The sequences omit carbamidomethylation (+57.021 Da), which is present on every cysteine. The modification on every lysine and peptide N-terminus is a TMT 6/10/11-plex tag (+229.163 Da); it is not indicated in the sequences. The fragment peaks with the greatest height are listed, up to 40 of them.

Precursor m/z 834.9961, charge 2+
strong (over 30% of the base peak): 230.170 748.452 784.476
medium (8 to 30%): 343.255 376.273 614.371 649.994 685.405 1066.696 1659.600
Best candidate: LVGDAVHPQFK (confident)
PTMs: only the fixed ones
Calculated mass: 1667.9765 Da
Precursor error: +0.7 ppm
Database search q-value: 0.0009
Species: Homo sapiens
Residues the ladder does not order: V2-D4, P8-F10
Ion assignments: {"230.170": "cleaved tag", "343.255": "b1+", "376.273": "y1+", "614.371": "b4+", "685.405": "b5+", "748.452": "y4+", "784.476": "b6+"}

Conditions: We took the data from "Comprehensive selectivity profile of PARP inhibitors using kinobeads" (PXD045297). The origin of the sample is Homo sapiens. Recorded for this sample: material: lysate mix of HEK293, K-562, HepG2 cells and placenta; method: kinobeads pull-down, TMT labelled. Peptides were produced with trypsin as the protease.